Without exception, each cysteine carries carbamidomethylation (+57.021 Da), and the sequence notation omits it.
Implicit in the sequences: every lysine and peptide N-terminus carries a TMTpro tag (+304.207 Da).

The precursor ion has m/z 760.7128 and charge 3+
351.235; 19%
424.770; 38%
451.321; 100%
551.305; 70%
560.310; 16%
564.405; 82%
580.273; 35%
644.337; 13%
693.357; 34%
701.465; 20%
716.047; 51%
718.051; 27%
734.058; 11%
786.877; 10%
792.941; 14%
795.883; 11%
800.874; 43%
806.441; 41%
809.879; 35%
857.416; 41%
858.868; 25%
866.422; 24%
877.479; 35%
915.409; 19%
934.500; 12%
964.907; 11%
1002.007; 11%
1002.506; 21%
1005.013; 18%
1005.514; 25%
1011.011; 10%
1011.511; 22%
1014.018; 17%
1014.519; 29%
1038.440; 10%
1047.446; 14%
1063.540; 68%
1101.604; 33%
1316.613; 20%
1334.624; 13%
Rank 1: CDIIAGESS[+79.9663]DFHLK
Chance of being right: 75%
Other possibilities: CDIIAGES[+79.9663]SDFHLK - 20%
Source protein: Condensin complex subunit 1, putative (PF3D7_1403100, C6S3H2); Taxon: Plasmodium falciparum
Marked peaks for the first candidate: 351.235 = y3++; 424.770 = y4++; 451.321 = y1; 560.310 = y7-H3PO4++; 564.405 = y2; 580.273 = b2; 693.357 = b3; 701.465 = y3; 806.441 = b4; 809.879 = b12-H3PO4++; 858.868 = b12++; 866.422 = b13-H3PO4++; 877.479 = b5; 915.409 = b13++; 934.500 = b6; 1063.540 = b7; 1334.624 = b10-H3PO4

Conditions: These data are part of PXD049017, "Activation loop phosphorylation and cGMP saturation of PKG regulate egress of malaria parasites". The sample comes from Plasmodium falciparum 3D7. Sample conditions: strain: 3D7; material: schizonts; treatment: compound 2 for 2 h then washout for 15 min; extract: phosphopeptides (SMOAC TiO2 and Fe-NTA), high pH reversed-phase fraction; tmt mix: PKG-GFP control, pkg T695A and pkg T695E lines (rapamycin treated), 3 biological x 2 technical replicates; fraction: 4. The peptides result from digestion with trypsin. These are CID spectra acquired on Orbitrap Eclipse.